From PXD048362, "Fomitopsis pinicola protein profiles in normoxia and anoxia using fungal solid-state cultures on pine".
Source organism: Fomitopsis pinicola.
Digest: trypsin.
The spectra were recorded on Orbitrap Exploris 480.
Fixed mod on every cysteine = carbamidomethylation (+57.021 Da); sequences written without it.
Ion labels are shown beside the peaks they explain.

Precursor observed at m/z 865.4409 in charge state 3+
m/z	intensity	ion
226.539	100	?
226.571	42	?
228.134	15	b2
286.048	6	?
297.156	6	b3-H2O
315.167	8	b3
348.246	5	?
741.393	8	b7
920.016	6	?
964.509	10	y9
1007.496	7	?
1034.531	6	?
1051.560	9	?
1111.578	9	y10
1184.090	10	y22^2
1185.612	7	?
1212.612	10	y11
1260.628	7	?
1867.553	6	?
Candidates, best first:
1) VQSLQGQLAEQEATFSSEASSLKR, probability 90%
Modified residues: none
Molecular formula: C109H180N32O41
Calculated mass: 2593.2984 Da
Share of listed intensity explained: 28%
Protein match: Uncharacterized protein (FOMPIDRAFT_148537, S8DWI0)
Neutral mass: 2593.301 Da